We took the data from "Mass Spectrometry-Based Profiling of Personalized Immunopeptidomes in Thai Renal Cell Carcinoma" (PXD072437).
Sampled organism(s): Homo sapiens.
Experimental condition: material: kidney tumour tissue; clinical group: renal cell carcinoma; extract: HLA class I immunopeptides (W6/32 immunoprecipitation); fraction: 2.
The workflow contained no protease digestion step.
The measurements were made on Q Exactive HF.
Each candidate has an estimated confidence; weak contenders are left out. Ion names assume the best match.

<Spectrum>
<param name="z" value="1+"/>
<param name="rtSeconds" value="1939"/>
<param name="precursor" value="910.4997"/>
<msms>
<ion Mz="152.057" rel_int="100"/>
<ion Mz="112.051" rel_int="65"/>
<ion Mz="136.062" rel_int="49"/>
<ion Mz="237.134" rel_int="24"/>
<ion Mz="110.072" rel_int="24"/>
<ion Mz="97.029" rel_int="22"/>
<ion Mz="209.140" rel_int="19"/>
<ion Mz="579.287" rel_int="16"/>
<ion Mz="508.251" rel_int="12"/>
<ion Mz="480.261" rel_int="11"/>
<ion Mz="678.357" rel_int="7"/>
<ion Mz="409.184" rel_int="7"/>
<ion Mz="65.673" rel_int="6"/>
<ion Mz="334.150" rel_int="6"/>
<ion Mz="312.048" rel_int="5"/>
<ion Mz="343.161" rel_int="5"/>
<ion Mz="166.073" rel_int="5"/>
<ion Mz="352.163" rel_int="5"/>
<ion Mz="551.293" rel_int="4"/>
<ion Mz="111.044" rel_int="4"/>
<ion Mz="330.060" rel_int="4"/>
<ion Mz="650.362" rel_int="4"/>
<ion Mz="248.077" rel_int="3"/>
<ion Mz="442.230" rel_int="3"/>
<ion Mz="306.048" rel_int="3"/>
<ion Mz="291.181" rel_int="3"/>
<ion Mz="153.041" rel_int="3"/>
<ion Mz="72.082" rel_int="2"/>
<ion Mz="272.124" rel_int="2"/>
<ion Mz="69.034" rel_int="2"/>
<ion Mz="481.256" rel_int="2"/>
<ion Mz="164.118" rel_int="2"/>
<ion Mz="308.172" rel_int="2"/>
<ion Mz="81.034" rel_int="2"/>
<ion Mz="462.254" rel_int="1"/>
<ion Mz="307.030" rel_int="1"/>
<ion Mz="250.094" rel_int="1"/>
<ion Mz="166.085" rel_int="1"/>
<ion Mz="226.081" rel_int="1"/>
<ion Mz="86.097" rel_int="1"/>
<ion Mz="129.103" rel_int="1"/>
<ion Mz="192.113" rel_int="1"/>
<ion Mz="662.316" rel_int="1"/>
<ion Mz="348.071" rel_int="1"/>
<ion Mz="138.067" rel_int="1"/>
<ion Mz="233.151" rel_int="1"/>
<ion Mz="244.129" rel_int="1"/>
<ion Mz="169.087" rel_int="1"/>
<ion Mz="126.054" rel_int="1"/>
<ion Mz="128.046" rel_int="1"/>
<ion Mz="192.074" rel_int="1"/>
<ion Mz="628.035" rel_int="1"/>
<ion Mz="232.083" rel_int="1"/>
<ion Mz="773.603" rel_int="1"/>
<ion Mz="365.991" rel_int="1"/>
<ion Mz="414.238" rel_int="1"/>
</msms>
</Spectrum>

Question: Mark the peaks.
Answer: y_2 = 233.15; b_2 = 237.13; b_3 = 352.16; b_4 = 409.18; b_5 = 508.25; b_6 = 579.29; b_7 = 678.36; a_2 = 209.14; a_6 = 551.29; a_7 = 650.36; internal VDG = 272.12; internal DGVA = 343.16; immonium V = 72.08; immonium L/I = 86.10; immonium H = 110.07

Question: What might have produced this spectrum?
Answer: HVDGVAVTL
Confidence in the match: 99%

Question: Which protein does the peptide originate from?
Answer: Tyrosine-protein kinase JAK3 (JAK3, P52333), residues 463 to 471.

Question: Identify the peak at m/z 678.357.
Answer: m/z 678.357 is assigned as b_7, that is, the first 7 residues (HVDGVAV), charge 1+.

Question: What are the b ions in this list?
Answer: b2, b3, b4, b5, b6 and b7.